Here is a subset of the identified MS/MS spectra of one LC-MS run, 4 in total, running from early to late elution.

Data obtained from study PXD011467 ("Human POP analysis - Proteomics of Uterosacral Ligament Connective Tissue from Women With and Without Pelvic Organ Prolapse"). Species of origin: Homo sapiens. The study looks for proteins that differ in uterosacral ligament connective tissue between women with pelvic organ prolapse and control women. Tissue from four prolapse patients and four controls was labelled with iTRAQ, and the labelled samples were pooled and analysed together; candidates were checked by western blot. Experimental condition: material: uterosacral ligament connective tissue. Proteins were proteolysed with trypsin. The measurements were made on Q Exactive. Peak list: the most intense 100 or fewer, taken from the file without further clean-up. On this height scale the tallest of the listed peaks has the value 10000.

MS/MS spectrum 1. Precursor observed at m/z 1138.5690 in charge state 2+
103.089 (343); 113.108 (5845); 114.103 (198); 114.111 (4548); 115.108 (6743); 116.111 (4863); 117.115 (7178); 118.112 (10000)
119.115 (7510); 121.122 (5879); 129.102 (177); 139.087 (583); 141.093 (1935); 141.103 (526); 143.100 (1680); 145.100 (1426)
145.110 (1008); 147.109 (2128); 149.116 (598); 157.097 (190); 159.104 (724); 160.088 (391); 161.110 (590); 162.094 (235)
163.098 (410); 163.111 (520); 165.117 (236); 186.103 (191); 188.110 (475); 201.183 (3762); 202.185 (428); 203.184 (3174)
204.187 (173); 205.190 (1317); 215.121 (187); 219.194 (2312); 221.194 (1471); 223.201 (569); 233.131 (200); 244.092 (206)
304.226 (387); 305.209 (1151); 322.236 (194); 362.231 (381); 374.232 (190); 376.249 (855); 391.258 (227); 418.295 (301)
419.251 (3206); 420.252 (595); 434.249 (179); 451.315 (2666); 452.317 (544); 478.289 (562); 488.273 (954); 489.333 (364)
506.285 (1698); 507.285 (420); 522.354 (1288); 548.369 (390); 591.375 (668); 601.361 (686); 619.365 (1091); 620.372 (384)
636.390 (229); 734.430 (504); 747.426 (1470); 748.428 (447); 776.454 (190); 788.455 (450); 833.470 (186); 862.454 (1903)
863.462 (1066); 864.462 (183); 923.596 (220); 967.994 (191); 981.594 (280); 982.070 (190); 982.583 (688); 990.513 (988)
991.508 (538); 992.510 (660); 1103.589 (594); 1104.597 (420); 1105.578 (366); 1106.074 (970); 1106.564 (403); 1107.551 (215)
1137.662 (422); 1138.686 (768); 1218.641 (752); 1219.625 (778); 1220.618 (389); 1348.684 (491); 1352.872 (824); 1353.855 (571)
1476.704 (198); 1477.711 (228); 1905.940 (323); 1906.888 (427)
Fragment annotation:
y1 451.315
y2 522.354
b1 419.251
b2 506.285
b3 619.365
b4 747.426
b5 862.454
b6 990.513
b7 1103.589
b10 1476.704
y4-CH4SO 734.430
y6-CH4SO 992.510
y8-CH4SO 1220.618
y9-CH4SO 1348.684
b2-H2O 488.273
b3-H2O 601.361
a1 391.258
a2 478.289
a3 591.375
intact tag 305.209
reporter ion 113.108
reporter ion 114.103
reporter ion 114.111
reporter ion 115.108
reporter ion 116.111
reporter ion 117.115
reporter ion 118.112
reporter ion 119.115
reporter ion 121.122
b1 isotope 420.252
y1 isotope 452.317
b2 isotope 507.285
b3 isotope 620.372
b4 isotope 748.428
b5 isotope 863.462
b5 2nd isotope 864.462
b6 isotope 991.508
b7 isotope 1104.597
b10 isotope 1477.711
Peptide matches:
- [iTRAQ8plex]-NSLQDQLDEEM[Oxidation]EAK[iTRAQ8plex] picked at isotope +2 [confident]

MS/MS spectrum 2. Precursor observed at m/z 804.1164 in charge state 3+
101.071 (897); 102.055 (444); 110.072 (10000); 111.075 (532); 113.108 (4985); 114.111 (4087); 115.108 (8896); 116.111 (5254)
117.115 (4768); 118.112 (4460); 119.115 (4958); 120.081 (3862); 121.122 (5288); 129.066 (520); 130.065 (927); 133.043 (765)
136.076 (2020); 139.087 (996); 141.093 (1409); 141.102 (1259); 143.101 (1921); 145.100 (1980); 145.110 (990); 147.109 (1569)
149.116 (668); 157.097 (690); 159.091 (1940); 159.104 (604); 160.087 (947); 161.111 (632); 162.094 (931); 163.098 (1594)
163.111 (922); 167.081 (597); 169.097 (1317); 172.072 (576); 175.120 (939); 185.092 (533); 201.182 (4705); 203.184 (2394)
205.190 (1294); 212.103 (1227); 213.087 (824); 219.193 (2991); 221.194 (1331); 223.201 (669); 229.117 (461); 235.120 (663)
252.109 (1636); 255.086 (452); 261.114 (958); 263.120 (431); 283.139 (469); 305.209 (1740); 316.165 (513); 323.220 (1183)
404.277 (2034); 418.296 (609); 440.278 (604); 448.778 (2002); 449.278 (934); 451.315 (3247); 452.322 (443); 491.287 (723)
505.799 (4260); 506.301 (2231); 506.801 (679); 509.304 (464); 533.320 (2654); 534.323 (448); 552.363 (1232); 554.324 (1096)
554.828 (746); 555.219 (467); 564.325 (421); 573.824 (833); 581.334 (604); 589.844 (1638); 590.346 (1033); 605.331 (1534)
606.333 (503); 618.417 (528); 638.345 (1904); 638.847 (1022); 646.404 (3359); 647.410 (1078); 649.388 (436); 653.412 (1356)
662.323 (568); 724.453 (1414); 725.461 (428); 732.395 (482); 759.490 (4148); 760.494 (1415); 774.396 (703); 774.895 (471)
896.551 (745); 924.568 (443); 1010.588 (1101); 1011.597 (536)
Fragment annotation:
y1 451.315
y2 552.363
y3 653.412
y4 724.453
y6 924.568
b1 404.277
b2 533.320
b3 646.404
b4 759.490
b5 896.551
b5^2+ 448.778
b6 1010.588
b6^2+ 505.799
b7^2+ 554.324
b8^2+ 589.844
b8-NH3^2+ 581.334
a3 618.417
internal NPA 283.139
internal PAF 316.165
immonium E 102.055
immonium H 110.072
immonium C(cam) 133.043
reporter ion 113.108
reporter ion 114.111
reporter ion 115.108
reporter ion 116.111
reporter ion 117.115
reporter ion 118.112
reporter ion 119.115
reporter ion 121.122
immonium H isotope 111.075
b5^2+ isotope 449.278
y1 isotope 452.322
b6^2+ isotope 506.301
b6^2+ 2nd isotope 506.801
b2 isotope 534.323
b7^2+ isotope 554.828
b8^2+ isotope 590.346
b3 isotope 647.410
y4 isotope 725.461
b4 isotope 760.494
b6 isotope 1011.597
Peptide matches:
- [iTRAQ8plex]-VELLHNPAFC[Carbamidomethyl]SLATTK[iTRAQ8plex] picked at isotope +1 [confident]

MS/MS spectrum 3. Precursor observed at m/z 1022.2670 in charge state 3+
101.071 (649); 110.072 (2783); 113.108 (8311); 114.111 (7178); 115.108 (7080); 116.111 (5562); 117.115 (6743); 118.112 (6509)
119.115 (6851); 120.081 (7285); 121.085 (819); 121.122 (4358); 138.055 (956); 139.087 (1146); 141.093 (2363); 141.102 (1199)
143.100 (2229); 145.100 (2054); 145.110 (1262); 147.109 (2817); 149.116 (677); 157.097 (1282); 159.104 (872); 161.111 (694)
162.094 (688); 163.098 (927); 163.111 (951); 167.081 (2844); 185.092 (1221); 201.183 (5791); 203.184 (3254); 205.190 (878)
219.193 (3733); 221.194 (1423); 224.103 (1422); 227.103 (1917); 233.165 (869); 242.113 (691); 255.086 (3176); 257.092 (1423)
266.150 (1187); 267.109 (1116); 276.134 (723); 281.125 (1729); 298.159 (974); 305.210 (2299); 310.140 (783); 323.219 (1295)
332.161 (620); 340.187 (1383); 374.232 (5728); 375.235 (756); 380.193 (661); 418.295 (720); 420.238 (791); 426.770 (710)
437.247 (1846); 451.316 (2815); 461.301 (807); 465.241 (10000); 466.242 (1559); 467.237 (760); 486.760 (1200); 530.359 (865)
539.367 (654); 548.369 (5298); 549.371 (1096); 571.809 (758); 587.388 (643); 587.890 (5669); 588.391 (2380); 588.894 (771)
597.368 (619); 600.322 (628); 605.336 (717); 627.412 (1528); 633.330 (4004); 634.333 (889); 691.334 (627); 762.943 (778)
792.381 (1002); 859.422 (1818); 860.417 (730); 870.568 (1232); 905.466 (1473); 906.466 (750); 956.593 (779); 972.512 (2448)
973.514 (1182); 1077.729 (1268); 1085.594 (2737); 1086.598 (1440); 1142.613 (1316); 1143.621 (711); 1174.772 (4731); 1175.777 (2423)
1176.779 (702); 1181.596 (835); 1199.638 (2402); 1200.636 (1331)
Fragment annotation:
y1 451.316
y2 548.369
y4 1077.729
y4^2+ 539.367
y5 1174.772
y5^2+ 587.890
b1 465.241
b3 633.330
b5 859.422
b6 972.512
b7 1085.594
b8 1142.613
b9 1199.638
y2-H2O 530.359
a1 437.247
a3 605.336
internal GPS-H2O 224.103
internal GPS 242.113
internal PAP 266.150
internal PEL 340.187
internal PPK[iTRAQ8plex] 627.412
intact tag 305.210
reporter ion 113.108
reporter ion 114.111
reporter ion 115.108
reporter ion 116.111
reporter ion 117.115
reporter ion 118.112
reporter ion 119.115
reporter ion 121.122
b1 isotope 466.242
y2 isotope 549.371
y5^2+ isotope 588.391
y5^2+ 2nd isotope 588.894
b3 isotope 634.333
b6 isotope 973.514
b7 isotope 1086.598
b8 isotope 1143.621
y5 isotope 1175.777
y5 2nd isotope 1176.779
b9 isotope 1200.636
Peptide matches:
- [iTRAQ8plex]-C[Carbamidomethyl]PAPELLGGPSVFLFPPK[iTRAQ8plex]PK[iTRAQ8plex] picked at isotope +1 [confident]

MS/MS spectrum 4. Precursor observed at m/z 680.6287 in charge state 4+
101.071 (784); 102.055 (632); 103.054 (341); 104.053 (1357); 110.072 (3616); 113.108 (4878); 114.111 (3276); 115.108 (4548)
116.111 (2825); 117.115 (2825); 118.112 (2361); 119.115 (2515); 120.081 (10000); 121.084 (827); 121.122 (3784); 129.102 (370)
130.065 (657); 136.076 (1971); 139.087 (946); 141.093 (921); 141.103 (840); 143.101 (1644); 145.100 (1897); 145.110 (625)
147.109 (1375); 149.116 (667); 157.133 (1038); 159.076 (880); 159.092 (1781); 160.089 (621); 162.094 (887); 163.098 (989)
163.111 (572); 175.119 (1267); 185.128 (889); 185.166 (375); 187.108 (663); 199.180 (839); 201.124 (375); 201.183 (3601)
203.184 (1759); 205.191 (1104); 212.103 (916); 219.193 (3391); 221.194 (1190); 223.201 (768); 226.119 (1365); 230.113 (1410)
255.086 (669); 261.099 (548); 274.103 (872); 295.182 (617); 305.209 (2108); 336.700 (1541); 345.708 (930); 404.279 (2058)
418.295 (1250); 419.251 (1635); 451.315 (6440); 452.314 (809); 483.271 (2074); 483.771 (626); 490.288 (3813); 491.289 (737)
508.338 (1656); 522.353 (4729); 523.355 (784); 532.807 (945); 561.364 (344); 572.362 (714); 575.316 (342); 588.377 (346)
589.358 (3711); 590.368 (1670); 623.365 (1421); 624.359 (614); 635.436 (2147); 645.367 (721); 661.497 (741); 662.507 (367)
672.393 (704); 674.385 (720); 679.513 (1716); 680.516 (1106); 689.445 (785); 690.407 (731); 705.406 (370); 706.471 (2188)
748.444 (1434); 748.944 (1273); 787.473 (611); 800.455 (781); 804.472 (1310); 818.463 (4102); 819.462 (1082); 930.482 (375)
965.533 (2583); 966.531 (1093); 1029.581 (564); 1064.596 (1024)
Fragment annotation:
y1 451.315
y2 522.353
y3 635.436
y4 706.471
b1 419.251
b2 490.288
b3 589.358
b4 690.407
b5 818.463
b6 965.533
b7 1064.596
y4-NH3 689.445
y10-NH3^2+ 623.365
b4-H2O 672.393
b5-H2O 800.455
a3 561.364
internal ASA-H2O 212.103
internal ASA 230.113
internal SAD 274.103
immonium Q 101.071
immonium M 104.053
intact tag 305.209
reporter ion 113.108
reporter ion 114.111
reporter ion 115.108
reporter ion 116.111
reporter ion 117.115
reporter ion 118.112
reporter ion 119.115
reporter ion 121.122
b2 isotope 491.289
y2 isotope 523.355
b5 isotope 819.462
b6 isotope 966.531
Peptide matches:
- [iTRAQ8plex]-NAVTQFVSSMSASADVLALAK[iTRAQ8plex] picked at isotope +1 [confident]